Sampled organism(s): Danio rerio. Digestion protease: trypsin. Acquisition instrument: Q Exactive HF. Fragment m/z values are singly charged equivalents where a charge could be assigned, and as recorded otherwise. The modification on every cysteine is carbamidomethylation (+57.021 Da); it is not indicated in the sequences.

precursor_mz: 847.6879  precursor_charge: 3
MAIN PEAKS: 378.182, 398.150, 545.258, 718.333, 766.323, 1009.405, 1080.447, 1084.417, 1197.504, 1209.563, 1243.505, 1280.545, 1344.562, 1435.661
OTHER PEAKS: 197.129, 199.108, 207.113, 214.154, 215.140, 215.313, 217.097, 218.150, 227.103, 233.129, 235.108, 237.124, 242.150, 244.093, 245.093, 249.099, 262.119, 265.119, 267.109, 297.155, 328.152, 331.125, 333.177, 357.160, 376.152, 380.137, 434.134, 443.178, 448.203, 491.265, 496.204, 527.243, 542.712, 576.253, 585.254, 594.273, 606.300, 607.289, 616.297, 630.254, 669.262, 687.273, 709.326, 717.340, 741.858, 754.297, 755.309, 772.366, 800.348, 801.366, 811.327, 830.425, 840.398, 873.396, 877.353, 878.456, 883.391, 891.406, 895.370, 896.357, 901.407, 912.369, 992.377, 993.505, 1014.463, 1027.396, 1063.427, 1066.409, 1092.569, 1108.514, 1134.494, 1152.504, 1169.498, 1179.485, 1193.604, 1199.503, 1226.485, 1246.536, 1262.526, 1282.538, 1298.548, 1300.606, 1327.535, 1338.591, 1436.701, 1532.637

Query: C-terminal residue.
Lysine, symbol K.

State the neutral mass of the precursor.
(m/z − 1.00728) × 3 = 2540.042 Da.

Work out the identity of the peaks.
218.150 is y(2)+ +AK, 378.182 is y(3)+ +C, 491.265 is y(4)+ +L, 606.300 is y(5)+ +D, 766.323 is y(6)+ +C, 895.370 is y(7)+ +E, 1009.405 is y(8)+ +N, 1080.447 is y(9)+ +A, 1243.505 is y(10)+ +Y, 1344.562 is y(11)+ +T, 267.109 is b(2)+ +EH, 398.150 is b(3)+ +M, 594.273 is b(5)+ +PV, 754.297 is b(6)+ +C, 811.327 is b(7)+ +G, 912.369 is b(8)+ +T, 1027.396 is b(9)+ +D, 1084.417 is b(10)+ +G, 542.712 is b(10)++, 1197.504 is b(11)+ +I, 1298.548 is b(12)+ +T, 1532.637 is b(14)+ +YA, 877.353 is y(7)-H2O+, 992.377 is y(8)-NH3+, 496.204 is y(8)-H2O++, 1063.427 is y(9)-NH3+, 1226.485 is y(10)-NH3+, 1327.535 is y(11)-NH3+, 249.099 is b(2)-H2O+, 380.137 is b(3)-H2O+, 576.253 is b(5)-H2O+, 1066.409 is b(10)-H2O+, 1179.485 is b(11)-H2O+, 1280.545 is b(12)-H2O+, 197.129 is internal PV, 207.113 is internal YA-CO, 215.140 is internal IT, 235.108 is internal YA, 237.124 is internal TY-CO, 244.093 is internal NE, 265.119 is internal TY, 331.125 is internal GTDG, 357.160 is internal PVC, 434.134 is internal CGTD, 630.254 is internal PVCGTD

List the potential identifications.
EHMPVCGTDGITYANECDLCAK
ID confidence: 0.99